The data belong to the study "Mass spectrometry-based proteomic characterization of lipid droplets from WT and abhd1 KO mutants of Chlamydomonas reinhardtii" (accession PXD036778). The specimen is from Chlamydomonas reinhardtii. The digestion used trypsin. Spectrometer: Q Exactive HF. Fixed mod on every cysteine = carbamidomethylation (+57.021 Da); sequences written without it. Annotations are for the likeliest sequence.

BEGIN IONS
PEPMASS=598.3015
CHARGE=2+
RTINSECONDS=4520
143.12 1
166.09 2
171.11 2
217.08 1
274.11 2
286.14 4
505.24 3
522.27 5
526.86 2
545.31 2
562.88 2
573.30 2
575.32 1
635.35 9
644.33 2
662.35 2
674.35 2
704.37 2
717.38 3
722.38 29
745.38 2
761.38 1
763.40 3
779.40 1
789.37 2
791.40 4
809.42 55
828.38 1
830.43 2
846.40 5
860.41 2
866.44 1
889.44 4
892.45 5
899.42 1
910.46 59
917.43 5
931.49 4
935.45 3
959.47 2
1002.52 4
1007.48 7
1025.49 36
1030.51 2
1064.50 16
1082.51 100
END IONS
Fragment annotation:
y_1 +F: 166.09
y_4 +REA: 522.27
y_5 +L: 635.35
y_6 +S: 722.38
y_7 +S: 809.42
y_8 +T: 910.46
y_9 +D: 1025.49
y_10 +G: 1082.51
b_2 +LG: 171.11
b_3 +D: 286.14
b_8: 830.43
b_9 +E: 959.47
y_4-NH3: 505.24
y_6-H2O: 704.37
y_7-H2O: 791.40
y_8-H2O: 892.45
y_9-H2O: 1007.48
y_10-H2O: 1064.50
a_2: 143.12
a_9: 931.49
internal DT: 217.08
Likeliest peptide: LGDTSSLREAF
Confidence: 99%
Calculated monoisotopic mass: 1194.5881 Da | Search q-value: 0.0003 | From protein: Photosystem II CP47 reaction center protein (psbB, P37255) | Location: 498-508 | Order taken from the database: none